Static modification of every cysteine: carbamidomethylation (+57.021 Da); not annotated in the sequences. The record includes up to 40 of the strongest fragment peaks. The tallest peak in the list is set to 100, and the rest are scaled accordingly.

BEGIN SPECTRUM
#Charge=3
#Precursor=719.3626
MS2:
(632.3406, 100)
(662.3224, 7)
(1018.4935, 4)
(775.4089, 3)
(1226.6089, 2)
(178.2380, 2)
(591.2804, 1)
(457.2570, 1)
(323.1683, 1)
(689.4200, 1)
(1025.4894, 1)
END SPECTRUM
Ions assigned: 591.2804 -> y5 | 662.3224 -> y6 +A | 775.4089 -> y7 +I | 1018.4935 -> y9 +NE | 457.2570 -> b3 +(carb)-KVW
Suggested sequence: (carb)-KVWLDPNEINEIANTNSR (0.35)
Measured neutral mass: 2155.066 Da

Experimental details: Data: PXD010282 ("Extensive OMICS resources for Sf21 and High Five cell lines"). Organisms in this study: Spodoptera frugiperda and Trichoplusia ni. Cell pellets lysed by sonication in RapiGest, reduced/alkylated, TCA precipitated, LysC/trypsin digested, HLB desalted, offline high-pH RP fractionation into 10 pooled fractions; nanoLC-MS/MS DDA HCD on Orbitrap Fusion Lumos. Sample conditions: strain: High Five; material: cells; extract: tryptic peptides, high pH reversed-phase prefractionated; method: MaxQuant Andromeda peak list, HCD FTMS. The enzyme used for digestion was trypsin. Where isotope peaks gave a fragment's charge, it was converted to its singly charged m/z.